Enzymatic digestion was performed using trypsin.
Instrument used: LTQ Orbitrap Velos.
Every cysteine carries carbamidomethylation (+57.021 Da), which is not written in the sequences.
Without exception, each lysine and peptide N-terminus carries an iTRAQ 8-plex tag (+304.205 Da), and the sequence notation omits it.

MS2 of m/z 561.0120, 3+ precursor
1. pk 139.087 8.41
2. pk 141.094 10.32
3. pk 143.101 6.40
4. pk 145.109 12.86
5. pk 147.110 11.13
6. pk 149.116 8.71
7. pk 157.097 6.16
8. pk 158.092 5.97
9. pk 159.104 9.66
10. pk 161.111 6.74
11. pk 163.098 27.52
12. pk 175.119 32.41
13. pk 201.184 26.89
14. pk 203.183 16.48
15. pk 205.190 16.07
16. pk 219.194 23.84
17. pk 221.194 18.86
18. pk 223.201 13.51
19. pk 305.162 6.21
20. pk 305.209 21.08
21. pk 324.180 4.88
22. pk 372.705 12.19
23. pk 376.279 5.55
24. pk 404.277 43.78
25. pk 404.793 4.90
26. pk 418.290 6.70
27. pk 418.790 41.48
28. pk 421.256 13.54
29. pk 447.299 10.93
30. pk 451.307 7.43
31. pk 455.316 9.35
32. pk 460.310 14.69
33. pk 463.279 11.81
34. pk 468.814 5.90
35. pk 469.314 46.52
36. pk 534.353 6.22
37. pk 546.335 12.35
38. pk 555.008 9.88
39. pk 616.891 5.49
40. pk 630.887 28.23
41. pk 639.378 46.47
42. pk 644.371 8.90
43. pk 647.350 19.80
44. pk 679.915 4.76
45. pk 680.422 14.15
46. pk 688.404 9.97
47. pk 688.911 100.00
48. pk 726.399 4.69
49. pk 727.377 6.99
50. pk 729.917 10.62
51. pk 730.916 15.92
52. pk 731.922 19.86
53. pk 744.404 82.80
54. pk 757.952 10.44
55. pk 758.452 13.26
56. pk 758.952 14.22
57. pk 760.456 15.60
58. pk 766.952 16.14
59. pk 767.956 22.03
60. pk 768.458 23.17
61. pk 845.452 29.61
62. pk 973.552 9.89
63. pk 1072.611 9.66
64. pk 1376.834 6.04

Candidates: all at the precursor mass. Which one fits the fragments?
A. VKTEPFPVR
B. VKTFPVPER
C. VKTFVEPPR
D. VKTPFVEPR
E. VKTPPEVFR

Answer: E

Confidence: very strong
Fragment assignments:
158.092,y1-NH3
175.119,y1
305.162,y2-NH3
324.180,y5++
372.705,y6++
376.279,a1
404.277,b1
418.790,b2++
421.256,y3
460.310,b3-H2O++
469.314,b3++
534.353,internal-KT
555.008,prec-H2O+++
630.887,b6++
639.378,y8++
647.350,y5
680.422,b7++
726.399,y6-H2O
727.377,y6-NH3
744.404,y6
845.452,y7